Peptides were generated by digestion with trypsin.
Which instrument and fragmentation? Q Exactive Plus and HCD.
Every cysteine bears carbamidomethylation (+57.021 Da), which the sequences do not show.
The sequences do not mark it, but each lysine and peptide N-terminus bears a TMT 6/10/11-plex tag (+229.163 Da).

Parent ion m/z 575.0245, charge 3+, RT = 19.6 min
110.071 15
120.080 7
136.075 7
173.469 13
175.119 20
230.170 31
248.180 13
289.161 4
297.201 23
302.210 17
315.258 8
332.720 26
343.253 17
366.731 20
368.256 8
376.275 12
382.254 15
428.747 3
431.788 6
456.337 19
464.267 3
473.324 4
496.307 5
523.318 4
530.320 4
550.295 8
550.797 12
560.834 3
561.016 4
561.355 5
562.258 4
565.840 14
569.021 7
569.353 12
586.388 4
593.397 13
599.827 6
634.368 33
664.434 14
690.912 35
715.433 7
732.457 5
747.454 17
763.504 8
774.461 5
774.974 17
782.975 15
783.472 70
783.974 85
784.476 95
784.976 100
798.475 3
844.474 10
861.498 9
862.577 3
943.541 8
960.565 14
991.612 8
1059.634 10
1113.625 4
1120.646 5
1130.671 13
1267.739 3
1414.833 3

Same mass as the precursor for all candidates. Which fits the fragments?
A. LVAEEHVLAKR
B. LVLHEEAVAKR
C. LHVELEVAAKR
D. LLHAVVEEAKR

Candidate D, LLHAVVEEAKR. The b and y ion matches total 7 for A, 7 for B, 7 for C and 28 for D.

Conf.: firm
Peak assignments: y1 +R at 175.119, y3^2+ +AK at 302.210, y4 +E at 732.457, y4^2+ at 366.731, y5 +E at 861.498, y6 +V at 960.565, y7 +V at 1059.634, y7^2+ at 530.320, y8 +A at 1130.671, y8^2+ at 565.840, y9 +H at 1267.739, y9^2+ at 634.368, y10^2+ +L at 690.912, b1 +L at 343.253, b2 +L at 456.337, b3 +H at 593.397, b3^2+ at 297.201, b4 +A at 664.434, b4^2+ at 332.720, b5 +V at 763.504, b5^2+ at 382.254, b6 +V at 862.577, b6^2+ at 431.788, b7 +E at 991.612, b7^2+ at 496.307, b8 +E at 1120.646, b8^2+ at 560.834, b10^2+ +AK at 774.974, y3-NH3 at 586.388, y4-NH3 at 715.433, y5-NH3 at 844.474, y6-NH3 at 943.541, a1 at 315.258, prec-H2O^3+ at 569.021, prec-NH3^3+ at 569.353, immonium H at 110.071, intact tag at 230.170